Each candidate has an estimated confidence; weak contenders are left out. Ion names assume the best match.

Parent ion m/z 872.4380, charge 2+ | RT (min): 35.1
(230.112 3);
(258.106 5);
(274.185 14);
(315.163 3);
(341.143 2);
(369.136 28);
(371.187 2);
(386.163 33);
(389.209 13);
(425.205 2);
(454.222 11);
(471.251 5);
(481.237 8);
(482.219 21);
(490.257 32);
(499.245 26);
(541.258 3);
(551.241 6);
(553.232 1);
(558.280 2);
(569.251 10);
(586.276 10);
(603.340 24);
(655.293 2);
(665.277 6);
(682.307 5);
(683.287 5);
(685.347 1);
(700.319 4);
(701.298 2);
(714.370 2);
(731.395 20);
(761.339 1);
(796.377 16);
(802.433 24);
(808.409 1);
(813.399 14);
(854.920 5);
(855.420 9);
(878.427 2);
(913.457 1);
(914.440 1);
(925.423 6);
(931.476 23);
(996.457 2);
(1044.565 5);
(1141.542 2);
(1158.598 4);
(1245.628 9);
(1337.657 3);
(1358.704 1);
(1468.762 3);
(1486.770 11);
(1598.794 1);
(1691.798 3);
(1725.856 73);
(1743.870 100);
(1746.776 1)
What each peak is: 274.185 y2 +VR, 389.209 y3 +D, 490.257 y4 +T, 603.340 y5 +I, 731.395 y6 +Q, 802.433 y7 +A, 931.476 y8 +E, 1044.565 y9 +L, 1158.598 y10 +N, 1245.628 y11 +S, 1358.704 y12 +I, 1486.770 y13 +Q, 808.409 y14++ +E, 258.106 b2 +QE, 386.163 b3 +Q, 499.245 b4 +I, 586.276 b5 +S, 700.319 b6 +N, 813.399 b7 +L, 1141.542 b10 +EAQ, 714.370 y6-NH3, 913.457 y8-H2O, 914.440 y8-NH3, 1468.762 y13-H2O, 1598.794 y14-NH3, 369.136 b3-NH3, 481.237 b4-H2O, 482.219 b4-NH3, 569.251 b5-NH3, 682.307 b6-H2O, 683.287 b6-NH3, 796.377 b7-NH3, 925.423 b8-NH3, 996.457 b9-NH3, 1337.657 b12-H2O, 230.112 a2, 471.251 a4, 558.280 a5, 1743.870 parent, 315.163 ISN internal, 371.187 EQI internal
Peptide call: QEQISNLEAQITDVR, 0.99
PTMs: none | Molecular formula: C72H122N22O28 | Monoisotopic mass: 1742.8799 Da | Precursor mass error: -10.6 ppm | Peptide ends: one end was not made by the enzyme | Residues whose order the peaks leave open: V14-R15

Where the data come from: The sample analysed here came from Neocapritermes taracua. The study determines the structure of the native blue laccase BP76 that termite workers store externally for suicidal colony defence. A single LC-MS/MS run of digested purified protein was used to characterise the modification product of a K189–C292 crosslink and to confirm suspected sequence mutations. Sample conditions: material: purified blue laccase BP76 protein; extract: LysC and trypsin digest. Proteolysis: trypsin. Recorded on timsTOF SCP.